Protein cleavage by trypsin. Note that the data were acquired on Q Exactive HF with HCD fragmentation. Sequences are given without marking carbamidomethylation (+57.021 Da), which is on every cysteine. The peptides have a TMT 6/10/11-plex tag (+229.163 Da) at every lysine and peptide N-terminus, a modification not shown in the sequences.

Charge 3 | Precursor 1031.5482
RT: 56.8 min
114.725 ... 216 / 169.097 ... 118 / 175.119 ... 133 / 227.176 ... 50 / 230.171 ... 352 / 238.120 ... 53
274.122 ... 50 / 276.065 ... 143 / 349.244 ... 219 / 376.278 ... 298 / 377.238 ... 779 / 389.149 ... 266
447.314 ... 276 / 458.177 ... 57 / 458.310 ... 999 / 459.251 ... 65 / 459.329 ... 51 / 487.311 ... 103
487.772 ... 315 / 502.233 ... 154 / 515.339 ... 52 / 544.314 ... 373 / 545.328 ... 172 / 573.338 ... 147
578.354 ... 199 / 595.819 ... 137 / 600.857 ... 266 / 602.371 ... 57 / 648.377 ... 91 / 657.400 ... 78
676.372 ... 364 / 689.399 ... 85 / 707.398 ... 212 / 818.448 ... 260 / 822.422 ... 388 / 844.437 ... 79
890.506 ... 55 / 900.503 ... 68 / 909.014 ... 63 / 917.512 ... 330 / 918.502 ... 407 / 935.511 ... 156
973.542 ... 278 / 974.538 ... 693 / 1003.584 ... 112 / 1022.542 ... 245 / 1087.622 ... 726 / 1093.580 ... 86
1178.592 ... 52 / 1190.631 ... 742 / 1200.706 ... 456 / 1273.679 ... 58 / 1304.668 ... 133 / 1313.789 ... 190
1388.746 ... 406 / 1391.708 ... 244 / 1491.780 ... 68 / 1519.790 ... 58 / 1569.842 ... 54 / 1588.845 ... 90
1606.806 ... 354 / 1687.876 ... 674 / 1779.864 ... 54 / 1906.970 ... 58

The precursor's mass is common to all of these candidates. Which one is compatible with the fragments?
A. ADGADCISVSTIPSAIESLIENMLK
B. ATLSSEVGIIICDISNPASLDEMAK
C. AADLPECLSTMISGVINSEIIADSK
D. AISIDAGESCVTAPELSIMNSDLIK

Option B. Ion types: b and y; matched: 2 for A, 23 for B, 1 for C and 1 for D.

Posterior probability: 99%
Assigned peaks: 169.097 (PA internal), 227.176 (II internal), 230.171 (tag ion), 274.122 (IC internal), 276.065 (CD internal), 376.278 (y1), 389.149 (ICD internal), 447.314 (y2), 459.251 (y6-H2O++), 502.233 (IICD internal), 515.339 (b3), 578.354 (y3), 595.819 (y9++), 602.371 (b4), 689.399 (b5), 707.398 (y4), 818.448 (b6), 822.422 (y5), 917.512 (b7), 935.511 (y6), 974.538 (b8), 1022.542 (y7), 1087.622 (b9), 1093.580 (y8), 1190.631 (y9), 1200.706 (b10), 1304.668 (y10), 1313.789 (b11), 1391.708 (y11), 1588.845 (b13), 1779.864 (y14)